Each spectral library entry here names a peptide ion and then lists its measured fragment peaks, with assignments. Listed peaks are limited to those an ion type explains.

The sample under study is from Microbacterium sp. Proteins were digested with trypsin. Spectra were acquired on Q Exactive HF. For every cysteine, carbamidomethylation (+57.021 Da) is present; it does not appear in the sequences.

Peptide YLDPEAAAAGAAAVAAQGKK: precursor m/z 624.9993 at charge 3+
moz = 129.102 | ab = 0.05 | label = y1-H2O / moz = 130.086 | ab = 0.01 | label = y1-NH3 / moz = 136.076 | ab = 1.00 | label = Y immonium / moz = 143.082 | ab = 0.02 | label = internal AA / moz = 143.118 | ab = 0.01 | label = internal AV-CO
moz = 147.113 | ab = 0.02 | label = y1 / moz = 171.113 | ab = 0.01 | label = internal AV / moz = 185.092 | ab = 0.04 | label = internal DP-CO / moz = 186.124 | ab = 0.03 | label = internal GK / moz = 199.108 | ab = 0.06 | label = internal PE-CO
moz = 200.104 | ab = 0.04 | label = internal AQ / moz = 213.087 | ab = 0.03 | label = internal DP / moz = 214.118 | ab = 0.02 | label = internal AAA / moz = 227.103 | ab = 0.14 | label = internal PE / moz = 242.150 | ab = 0.01 | label = internal AAV
moz = 249.160 | ab = 0.57 | label = a2 / moz = 271.140 | ab = 0.04 | label = internal AAQ / moz = 275.208 | ab = 0.01 | label = y2 / moz = 277.155 | ab = 0.13 | label = b2 / moz = 298.139 | ab = 0.13 | label = internal PEA
moz = 314.181 | ab = 0.02 | label = internal QGK / moz = 332.229 | ab = 0.04 | label = y3 / moz = 342.130 | ab = 0.07 | label = internal DPE / moz = 369.176 | ab = 0.07 | label = internal PEAA / moz = 392.184 | ab = 0.07 | label = b3
moz = 413.164 | ab = 0.05 | label = internal DPEA / moz = 440.214 | ab = 0.06 | label = internal PEAAA / moz = 460.286 | ab = 0.01 | label = y4 / moz = 511.251 | ab = 0.04 | label = internal PEAAAA / moz = 531.325 | ab = 0.06 | label = y5
moz = 602.362 | ab = 0.13 | label = y6 / moz = 701.433 | ab = 0.08 | label = y7 / moz = 760.357 | ab = 0.01 | label = b7 / moz = 772.466 | ab = 0.09 | label = y8 / moz = 831.387 | ab = 0.02 | label = b8
moz = 843.507 | ab = 0.08 | label = y9 / moz = 914.540 | ab = 0.04 | label = y10 / moz = 971.562 | ab = 0.16 | label = y11 / moz = 1042.602 | ab = 0.09 | label = y12 / moz = 1113.638 | ab = 0.07 | label = y13
moz = 1184.678 | ab = 0.04 | label = y14 / moz = 1255.707 | ab = 0.03 | label = y15
Probability correct: 99%